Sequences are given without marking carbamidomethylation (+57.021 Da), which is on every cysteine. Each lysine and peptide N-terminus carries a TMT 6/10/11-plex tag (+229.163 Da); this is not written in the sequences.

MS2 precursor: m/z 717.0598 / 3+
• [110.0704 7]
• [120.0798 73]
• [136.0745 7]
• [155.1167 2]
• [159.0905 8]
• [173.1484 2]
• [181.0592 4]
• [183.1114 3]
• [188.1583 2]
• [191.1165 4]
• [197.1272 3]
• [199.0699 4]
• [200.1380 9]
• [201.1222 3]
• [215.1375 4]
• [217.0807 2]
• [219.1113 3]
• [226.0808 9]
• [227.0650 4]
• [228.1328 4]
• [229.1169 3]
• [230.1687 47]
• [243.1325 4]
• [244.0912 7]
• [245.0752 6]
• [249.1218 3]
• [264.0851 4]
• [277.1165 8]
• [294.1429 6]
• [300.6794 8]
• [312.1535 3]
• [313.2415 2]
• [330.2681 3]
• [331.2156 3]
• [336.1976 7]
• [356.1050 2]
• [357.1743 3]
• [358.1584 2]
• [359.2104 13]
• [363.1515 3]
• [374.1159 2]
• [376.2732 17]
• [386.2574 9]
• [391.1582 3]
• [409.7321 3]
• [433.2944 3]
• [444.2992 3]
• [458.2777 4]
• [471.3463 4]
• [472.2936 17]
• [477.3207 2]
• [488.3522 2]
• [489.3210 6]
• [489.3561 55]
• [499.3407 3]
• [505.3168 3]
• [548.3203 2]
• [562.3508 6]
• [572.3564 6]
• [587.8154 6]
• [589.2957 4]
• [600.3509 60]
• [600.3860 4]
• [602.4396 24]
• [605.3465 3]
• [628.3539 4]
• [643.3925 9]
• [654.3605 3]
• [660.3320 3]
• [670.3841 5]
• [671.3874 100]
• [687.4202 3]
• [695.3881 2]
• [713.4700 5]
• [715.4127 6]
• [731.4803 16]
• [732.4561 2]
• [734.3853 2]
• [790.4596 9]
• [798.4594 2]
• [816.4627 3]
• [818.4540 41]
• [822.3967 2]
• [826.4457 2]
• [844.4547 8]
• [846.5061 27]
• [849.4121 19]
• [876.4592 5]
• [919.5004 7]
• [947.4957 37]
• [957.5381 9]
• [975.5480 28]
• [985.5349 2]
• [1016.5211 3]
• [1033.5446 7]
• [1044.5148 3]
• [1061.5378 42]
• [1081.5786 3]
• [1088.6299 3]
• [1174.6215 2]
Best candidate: ELQAFENIEDEIKL (99%)
Modifications: only the fixed ones
Theoretical neutral mass: 2148.1720 Da
Matched intensity: 77%
Backbone bonds with an ion: 12 of 13
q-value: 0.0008
Observed mass: 2148.158 Da
Termini: one end was not made by the enzyme
Residues the ladder does not order: K13-L14
Labelled peaks: 489.36 y2, 602.44 y3, 731.48 y4, 846.51 y5, 975.55 y6, 1088.63 y7, 359.21 b1, 472.29 b2, 600.35 b3, 671.39 b4, 818.45 b5, 947.50 b6, 1061.54 b7, 1174.62 b8, 471.35 y2-H2O, 713.47 y4-H2O, 957.54 y6-H2O, 654.36 b4-NH3, 1044.51 b7-NH3, 331.22 a1, 444.30 a2, 572.36 a3, 643.39 a4, 790.46 a5, 919.50 a6, 1033.54 a7, 191.12 AF-CO internal, 200.14 NI-CO internal, 215.14 IE-CO internal, 217.08 ED-CO internal, 219.11 AF internal, 226.08 EN-H2O internal, 227.07 ED-H2O internal, 228.13 NI internal, 243.13 IE internal, 244.09 EN internal, 245.08 ED internal, 249.12 FE-CO internal, 277.12 FE internal, 356.11 EDE-H2O internal, 357.17 ENI internal, 358.16 IED internal, 374.12 EDE internal, 391.16 FEN internal, 600.39 EIK internal, 715.41 DEIK internal, 120.08 imm(F), 230.17 intact tag

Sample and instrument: Protease for the digest: trypsin. Fragmentation type: HCD.